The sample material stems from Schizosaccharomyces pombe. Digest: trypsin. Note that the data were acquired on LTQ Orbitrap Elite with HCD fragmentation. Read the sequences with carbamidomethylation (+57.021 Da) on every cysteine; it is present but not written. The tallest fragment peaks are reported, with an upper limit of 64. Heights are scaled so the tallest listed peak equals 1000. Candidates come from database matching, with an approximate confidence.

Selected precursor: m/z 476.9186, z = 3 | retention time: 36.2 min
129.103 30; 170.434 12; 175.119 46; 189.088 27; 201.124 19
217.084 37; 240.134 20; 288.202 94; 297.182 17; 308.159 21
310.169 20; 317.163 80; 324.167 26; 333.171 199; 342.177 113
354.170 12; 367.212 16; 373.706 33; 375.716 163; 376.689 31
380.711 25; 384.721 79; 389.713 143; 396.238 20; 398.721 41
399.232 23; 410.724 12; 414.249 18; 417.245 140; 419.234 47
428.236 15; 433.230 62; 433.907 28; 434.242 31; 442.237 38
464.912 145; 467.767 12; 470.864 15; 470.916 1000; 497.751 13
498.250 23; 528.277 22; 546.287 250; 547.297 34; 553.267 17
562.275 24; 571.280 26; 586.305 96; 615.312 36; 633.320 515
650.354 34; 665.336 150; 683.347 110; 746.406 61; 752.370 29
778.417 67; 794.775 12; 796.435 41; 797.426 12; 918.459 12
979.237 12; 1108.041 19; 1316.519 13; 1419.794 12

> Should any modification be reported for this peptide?
No reportable modification.

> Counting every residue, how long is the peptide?
It has 12 residues.

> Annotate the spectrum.
175.119: y(1)
189.088: int. SE-CO
201.124: int. IS
217.084: int. SE
240.134: b(2)-H2O
288.202: y(2)
308.159: y(5)-H2O++
317.163: y(5)++
333.171: b(6)-H2O++
342.177: b(6)++
373.706: y(6)++
389.713: b(7)-H2O++
396.238: b(3)-H2O
398.721: b(7)++
399.232: y(3)-H2O
414.249: b(3)
417.245: y(3)
433.230: b(8)-H2O++
433.907: y(11)+++
434.242: y(11)+++ isotope
442.237: b(8)++
470.916: prec-H2O+++
497.751: b(9)-H2O++
498.250: b(9)-NH3++
528.277: y(4)-H2O
546.287: y(4)
562.275: b(10)-H2O++
571.280: b(10)++
586.305: y(10)++
615.312: y(5)-H2O
633.320: y(5)
650.354: y(11)++
665.336: b(6)-H2O
683.347: b(6)
746.406: y(6)
778.417: b(7)-H2O
796.435: b(7)
918.459: y(8)

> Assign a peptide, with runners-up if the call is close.
EKRPGDISEELR
Est. probability: 99%